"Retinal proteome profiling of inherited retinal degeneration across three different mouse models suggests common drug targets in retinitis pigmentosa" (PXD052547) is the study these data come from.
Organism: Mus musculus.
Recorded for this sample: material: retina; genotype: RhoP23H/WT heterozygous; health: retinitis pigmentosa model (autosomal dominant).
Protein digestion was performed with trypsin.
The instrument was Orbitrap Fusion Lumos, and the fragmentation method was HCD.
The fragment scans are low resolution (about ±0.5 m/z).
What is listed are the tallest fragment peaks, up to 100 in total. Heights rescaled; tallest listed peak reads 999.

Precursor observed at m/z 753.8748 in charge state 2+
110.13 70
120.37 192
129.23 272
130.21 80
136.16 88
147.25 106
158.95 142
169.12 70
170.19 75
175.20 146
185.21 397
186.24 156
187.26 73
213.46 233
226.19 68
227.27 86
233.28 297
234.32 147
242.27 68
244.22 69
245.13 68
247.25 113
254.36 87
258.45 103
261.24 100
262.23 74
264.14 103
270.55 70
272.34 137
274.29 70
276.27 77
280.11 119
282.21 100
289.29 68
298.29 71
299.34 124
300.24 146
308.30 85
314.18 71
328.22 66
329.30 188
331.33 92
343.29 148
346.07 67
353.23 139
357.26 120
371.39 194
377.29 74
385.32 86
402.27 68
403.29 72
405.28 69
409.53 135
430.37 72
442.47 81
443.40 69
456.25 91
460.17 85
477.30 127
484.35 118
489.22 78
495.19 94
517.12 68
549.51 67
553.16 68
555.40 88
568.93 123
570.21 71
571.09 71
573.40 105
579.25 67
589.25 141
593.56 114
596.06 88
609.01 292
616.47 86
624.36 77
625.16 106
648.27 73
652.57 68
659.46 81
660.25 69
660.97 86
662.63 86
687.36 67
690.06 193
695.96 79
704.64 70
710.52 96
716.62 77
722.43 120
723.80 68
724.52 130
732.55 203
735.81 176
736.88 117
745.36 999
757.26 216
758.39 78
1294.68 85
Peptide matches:
* VISALAEVDNC[+57.0215]TSK 99%
Molecular formula: C62H107N17O24S
Precursor mass error: -3.0 ppm
Matched intensity: 30%
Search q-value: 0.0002
From protein: Kinesin-like protein KIF1B (Kif1b, Q60575)
What each peak is: 129.23 (y1-H2O) | 147.25 (y1) | 185.21 (a2) | 213.46 (b2) | 272.34 (a3) | 282.21 (b3-H2O) | 300.24 (b3) | 343.29 (a4) | 353.23 (b4-H2O) | 371.39 (b4) | 484.35 (b5) | 495.19 (y4) | 555.40 (b6) | 568.93 (y10 2+) | 704.64 (y13 2+) | 724.52 (y6) | 745.36 (p-H2O 2+) | 1294.68 (y12)